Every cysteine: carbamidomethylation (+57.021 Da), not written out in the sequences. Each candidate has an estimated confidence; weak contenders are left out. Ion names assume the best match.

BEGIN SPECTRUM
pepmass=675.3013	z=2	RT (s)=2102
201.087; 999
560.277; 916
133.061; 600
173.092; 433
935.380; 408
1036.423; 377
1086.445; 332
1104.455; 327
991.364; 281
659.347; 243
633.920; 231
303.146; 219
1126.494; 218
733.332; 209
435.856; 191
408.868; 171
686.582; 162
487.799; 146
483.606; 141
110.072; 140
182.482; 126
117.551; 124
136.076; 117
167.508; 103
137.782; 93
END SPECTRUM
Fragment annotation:
303.146 y2 +HF
733.332 y7
935.380 y9 +SD
1036.423 y10 +T
201.087 b2 +AE
173.092 a2
110.072 imm. H
Rank 1: AELTSDSSNAAHF
Confidence: fairly high, 90%
Modified residues: none | Mass error: -1.1 ppm | Bonds covered: 5 of 12 | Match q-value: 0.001

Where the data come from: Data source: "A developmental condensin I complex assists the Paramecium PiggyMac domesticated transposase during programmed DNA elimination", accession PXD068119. Sample species: Paramecium tetraurelia. Digested with trypsin. The peptides were measured on timsTOF Pro 2.